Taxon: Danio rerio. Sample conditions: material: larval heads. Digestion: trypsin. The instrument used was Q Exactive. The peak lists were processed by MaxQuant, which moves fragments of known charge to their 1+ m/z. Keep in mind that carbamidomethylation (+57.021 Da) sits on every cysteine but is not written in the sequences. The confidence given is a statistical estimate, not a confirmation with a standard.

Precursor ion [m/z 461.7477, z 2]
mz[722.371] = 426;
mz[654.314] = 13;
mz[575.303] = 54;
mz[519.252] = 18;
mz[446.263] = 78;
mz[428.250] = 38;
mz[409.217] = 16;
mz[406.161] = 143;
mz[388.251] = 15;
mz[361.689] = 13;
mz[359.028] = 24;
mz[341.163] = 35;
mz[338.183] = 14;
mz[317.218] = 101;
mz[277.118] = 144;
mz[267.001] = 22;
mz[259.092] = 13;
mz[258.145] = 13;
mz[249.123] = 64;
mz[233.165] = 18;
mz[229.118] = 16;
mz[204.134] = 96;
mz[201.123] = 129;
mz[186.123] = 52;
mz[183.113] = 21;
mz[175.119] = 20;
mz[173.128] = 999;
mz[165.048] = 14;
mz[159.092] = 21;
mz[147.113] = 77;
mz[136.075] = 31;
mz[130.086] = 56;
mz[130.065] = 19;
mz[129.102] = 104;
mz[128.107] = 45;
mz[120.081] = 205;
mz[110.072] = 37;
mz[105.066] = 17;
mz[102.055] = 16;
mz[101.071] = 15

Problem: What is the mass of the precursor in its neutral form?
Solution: The calculation (m/z − 1.00728) × 2 returns 921.481 Da.

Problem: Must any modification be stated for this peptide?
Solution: None to report.

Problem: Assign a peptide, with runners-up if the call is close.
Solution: SIFEELGK [0.99]

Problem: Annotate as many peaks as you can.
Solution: 173.13 = a2 | 722.37 = y6 | 120.08 = imm. F | 277.12 = internal-FE | 406.16 = internal-FEE | 201.12 = b2 | 129.10 = y1-H2O | 317.22 = y3 | 204.13 = y2 | 446.26 = y4 | 147.11 = y1 | 249.12 = internal-FE-CO | 130.09 = y1-NH3 | 575.30 = y5 | 186.12 = y2-H2O | 428.25 = y4-H2O | 183.11 = b2-H2O | 102.06 = imm. E | 259.09 = internal-EE | 361.69 = y6^2

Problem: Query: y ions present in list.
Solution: y1, y2, y3, y4, y5 and y6.

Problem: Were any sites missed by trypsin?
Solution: Zero.